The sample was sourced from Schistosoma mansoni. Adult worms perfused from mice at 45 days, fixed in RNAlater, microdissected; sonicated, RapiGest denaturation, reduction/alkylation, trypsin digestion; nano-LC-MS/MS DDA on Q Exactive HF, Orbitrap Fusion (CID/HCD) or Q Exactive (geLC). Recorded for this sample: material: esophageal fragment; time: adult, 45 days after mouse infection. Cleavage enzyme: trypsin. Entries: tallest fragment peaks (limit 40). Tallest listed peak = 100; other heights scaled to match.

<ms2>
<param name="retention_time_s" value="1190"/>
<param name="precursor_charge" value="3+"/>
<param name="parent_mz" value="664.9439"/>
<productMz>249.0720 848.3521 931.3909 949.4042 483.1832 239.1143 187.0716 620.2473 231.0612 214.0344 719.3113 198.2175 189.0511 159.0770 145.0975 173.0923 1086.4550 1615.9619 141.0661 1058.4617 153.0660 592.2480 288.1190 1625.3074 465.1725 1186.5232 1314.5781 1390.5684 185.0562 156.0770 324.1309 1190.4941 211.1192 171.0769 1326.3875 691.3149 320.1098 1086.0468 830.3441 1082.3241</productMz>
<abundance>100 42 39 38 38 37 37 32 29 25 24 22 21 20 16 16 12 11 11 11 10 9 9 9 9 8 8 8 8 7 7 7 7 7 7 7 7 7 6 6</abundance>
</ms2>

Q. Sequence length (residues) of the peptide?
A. Residues: 18.

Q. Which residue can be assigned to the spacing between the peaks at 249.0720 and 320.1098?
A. Observed 71.0378, residue mass 71.0371, matched to alanine (A).

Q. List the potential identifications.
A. HTEDHVETHVENGSTADD, probability 0.99

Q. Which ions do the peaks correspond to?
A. int TA-CO at 145.10; int AD-CO at 159.08; int TA at 173.09; int AD at 187.07; a2 at 211.12; y2-H2O at 231.06; b2 at 239.11; y2 at 249.07; int TAD at 288.12; y3 at 320.11; b4-H2O at 465.17; b4 at 483.18; a5 at 592.25; b5 at 620.25; a6 at 691.31; b6 at 719.31; b7-H2O at 830.34; b7 at 848.35; b8-H2O at 931.39; b8 at 949.40; a9 at 1058.46; b9 at 1086.46; b11 at 1314.58

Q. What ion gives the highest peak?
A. The m/z 249.0720 peak is y2, meaning the last 2 residues (DD), charge 1+.

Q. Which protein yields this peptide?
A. Acidic leucine-rich nuclear phosphoprotein 32-related protein (SMV0119, Q86QS6), residues 258 to 275; number of other genes with the same peptide: 1.

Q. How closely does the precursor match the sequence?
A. A theoretical m/z of 664.9437 puts the error at +0.3 ppm.